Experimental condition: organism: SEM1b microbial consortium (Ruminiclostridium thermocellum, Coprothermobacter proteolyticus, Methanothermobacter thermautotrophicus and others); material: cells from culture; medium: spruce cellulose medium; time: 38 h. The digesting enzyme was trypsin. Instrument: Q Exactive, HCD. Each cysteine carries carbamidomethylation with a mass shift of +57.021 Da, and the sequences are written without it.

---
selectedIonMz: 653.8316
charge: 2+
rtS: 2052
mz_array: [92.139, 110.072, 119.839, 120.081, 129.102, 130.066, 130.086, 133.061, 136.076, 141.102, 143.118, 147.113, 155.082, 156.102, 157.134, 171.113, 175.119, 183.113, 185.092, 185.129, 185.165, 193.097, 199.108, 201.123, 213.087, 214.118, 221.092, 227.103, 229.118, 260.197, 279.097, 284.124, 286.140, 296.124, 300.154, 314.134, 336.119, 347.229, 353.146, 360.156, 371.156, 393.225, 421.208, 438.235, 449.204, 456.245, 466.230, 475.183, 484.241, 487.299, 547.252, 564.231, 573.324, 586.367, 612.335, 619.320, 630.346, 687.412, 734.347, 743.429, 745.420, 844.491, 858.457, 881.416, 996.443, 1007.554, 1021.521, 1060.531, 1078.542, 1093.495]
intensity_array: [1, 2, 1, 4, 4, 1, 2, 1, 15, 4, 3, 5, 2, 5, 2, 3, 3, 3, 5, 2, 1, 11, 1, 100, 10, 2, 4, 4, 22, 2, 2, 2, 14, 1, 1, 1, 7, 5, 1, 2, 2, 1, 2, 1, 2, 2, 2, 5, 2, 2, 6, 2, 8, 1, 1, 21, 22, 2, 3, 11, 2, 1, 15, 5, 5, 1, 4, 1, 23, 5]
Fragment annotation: 129.102 y1-H2O, 130.086 y1-NH3, 136.076 Imm-Y, 143.118 int. IG-CO, 147.113 y1, 155.082 int. GP, 171.113 int. IG, 193.097 int. GY-CO, 199.108 int. PE-CO, 201.123 a2, 221.092 int. GY, 227.103 int. PE, 229.118 b2, 260.197 y2, 279.097 int. YD, 284.124 int. GPE, 286.140 b3, 296.124 int. PES-H2O, 314.134 int. PES, 336.119 int. GYD, 347.229 y3, 371.156 int. GPES, 421.208 a4, 449.204 b4, 564.231 b5, 573.324 y5, 612.335 y6-H2O, 630.346 y6, 743.429 y7, 858.457 y8, 1021.521 y9, 1060.531 y10-H2O, 1078.542 y10
Top hit: DIGYDIGPESIK (99%)
PTMs: none | Chemical formula: C58H91N13O21 | Theoretical neutral mass: 1305.6452 Da | Error: +2.6 ppm | Backbone bonds with an ion: 9 of 11 | Precursor neutral mass: 1305.649 Da | Order taken from the database: D1-I2, P8-E9